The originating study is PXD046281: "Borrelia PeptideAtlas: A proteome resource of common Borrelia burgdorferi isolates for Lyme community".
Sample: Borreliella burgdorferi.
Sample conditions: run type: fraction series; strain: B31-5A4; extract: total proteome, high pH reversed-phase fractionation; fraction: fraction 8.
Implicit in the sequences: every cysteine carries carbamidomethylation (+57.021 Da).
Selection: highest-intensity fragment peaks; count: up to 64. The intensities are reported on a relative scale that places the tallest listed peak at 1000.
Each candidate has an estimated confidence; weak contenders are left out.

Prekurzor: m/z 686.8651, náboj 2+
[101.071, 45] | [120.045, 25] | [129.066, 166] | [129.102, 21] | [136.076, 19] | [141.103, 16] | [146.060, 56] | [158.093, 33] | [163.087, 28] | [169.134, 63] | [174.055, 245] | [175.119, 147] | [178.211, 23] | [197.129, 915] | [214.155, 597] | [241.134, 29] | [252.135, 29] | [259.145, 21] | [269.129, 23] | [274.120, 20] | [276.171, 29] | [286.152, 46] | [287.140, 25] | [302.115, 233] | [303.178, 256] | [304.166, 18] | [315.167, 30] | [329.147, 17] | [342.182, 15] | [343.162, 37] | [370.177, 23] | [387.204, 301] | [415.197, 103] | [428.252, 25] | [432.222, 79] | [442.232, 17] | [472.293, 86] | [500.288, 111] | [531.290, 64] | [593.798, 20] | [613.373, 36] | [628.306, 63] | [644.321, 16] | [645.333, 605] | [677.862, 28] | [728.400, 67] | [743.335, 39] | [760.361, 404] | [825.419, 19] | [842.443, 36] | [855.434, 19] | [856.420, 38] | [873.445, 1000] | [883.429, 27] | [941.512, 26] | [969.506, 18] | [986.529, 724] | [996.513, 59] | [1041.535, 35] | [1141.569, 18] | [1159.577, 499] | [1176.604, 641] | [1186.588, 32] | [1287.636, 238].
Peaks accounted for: -
Likeliest peptide: unassigned
Neutral mass: 1371.716 Da